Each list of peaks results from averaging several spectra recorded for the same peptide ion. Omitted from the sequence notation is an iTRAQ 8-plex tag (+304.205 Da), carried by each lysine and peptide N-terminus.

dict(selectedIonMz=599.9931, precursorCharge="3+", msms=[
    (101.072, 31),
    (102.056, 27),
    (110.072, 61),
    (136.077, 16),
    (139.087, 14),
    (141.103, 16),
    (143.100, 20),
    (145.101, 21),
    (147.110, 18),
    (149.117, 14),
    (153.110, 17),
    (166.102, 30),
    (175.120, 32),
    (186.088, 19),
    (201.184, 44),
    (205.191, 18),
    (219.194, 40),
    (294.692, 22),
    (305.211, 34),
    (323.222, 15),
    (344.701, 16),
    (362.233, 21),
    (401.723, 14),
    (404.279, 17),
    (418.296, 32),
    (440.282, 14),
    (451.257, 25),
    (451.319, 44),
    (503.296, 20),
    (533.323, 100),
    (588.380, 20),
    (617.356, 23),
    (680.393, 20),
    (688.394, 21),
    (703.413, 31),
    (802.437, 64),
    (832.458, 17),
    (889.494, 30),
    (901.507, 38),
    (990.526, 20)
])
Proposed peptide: LDFQGTESLNTLR
Match confidence: 0.99
Other contenders: none close
Monoisotopic mass: 1796.9575 Da
Explained intensity: 33%
Taxon: Escherichia coli
Residues the ladder does not order: G5-T6, S8-L9, N10-L12
Fragment annotation: 101.072 [Q immonium] | 102.056 [E immonium] | 175.120 [y1] | 305.211 [cleaved tag] | 418.296 [b1] | 503.296 [y4] | 533.323 [b2] | 680.393 [b3] | 703.413 [y6] | 832.458 [y7] | 990.526 [y9]

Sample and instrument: Source organism: Escherichia coli. Fragmentation method: HCD.